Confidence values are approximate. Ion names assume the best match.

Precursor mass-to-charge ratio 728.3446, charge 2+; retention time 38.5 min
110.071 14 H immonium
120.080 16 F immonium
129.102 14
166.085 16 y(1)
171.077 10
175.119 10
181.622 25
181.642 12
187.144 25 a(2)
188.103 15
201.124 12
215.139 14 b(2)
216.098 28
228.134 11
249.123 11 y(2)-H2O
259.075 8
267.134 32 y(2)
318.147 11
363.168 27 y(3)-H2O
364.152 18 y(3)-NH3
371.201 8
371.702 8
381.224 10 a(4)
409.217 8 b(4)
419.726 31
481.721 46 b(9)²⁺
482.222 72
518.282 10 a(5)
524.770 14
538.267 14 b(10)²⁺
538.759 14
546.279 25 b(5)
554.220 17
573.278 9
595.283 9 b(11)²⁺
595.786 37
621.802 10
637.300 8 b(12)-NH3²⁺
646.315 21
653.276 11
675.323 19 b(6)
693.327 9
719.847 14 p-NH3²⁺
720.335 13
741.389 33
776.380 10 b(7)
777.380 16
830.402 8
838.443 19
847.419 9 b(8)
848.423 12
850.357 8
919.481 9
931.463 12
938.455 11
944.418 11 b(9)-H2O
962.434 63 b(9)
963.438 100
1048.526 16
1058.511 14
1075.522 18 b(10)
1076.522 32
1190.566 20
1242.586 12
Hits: {"LTGHHETADINTF": "99%"}
Molecular formula: C63H94N18O22; Bond coverage: 10 of 12; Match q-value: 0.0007; Neutral mass: 1454.675 Da; Residues the ladder does not order: L1-T2, G3-H4

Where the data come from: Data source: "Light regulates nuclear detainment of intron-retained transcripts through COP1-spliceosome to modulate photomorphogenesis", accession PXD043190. Sample species: Arabidopsis thaliana. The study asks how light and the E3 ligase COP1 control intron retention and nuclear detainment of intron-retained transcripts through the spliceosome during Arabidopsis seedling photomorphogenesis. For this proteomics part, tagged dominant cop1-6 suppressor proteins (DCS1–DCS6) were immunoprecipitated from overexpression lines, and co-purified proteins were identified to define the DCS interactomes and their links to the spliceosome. Sample conditions: genotype: DCS2 overexpression (YFP tag); treatment: immunoprecipitation bait DCS2 (YFP tag). Proteins were digested with trypsin. Fragmentation was carried out by HCD, with Orbitrap Fusion as the instrument.